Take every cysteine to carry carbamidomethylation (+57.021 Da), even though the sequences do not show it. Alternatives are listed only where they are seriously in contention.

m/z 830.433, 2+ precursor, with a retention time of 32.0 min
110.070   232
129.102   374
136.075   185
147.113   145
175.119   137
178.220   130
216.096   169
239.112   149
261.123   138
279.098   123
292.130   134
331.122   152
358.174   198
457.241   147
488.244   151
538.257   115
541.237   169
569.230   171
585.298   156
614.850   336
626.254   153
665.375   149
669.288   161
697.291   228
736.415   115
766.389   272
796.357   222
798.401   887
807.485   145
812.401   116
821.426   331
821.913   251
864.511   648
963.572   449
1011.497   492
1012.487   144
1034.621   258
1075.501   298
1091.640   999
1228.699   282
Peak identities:
147.113: y1
807.485: y6
864.511: y7
963.572: y8
1034.621: y9
1091.640: y10
1228.699: y11
614.850: y11²⁺
665.375: y12²⁺
216.096: b2
331.122: b3
569.230: b5
626.254: b6
697.291: b7
796.357: b8
129.102: y1-H2O
541.237: a5
821.426: p-H2O²⁺
821.913: p-NH3²⁺
239.112: int(TH)
110.070: imm. H
Top hit: SQDTHGAVGPFLFRK, almost certain, 99%
Elemental formula: C75H114N22O21
Cleavages seen: 9 of 14
Measured neutral mass: 1658.851 Da
Residues the ladder does not order: S1-Q2, P10-R14

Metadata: Sample details: run type: standard. Fragmentation: HCD. The peptides are synthetic standards.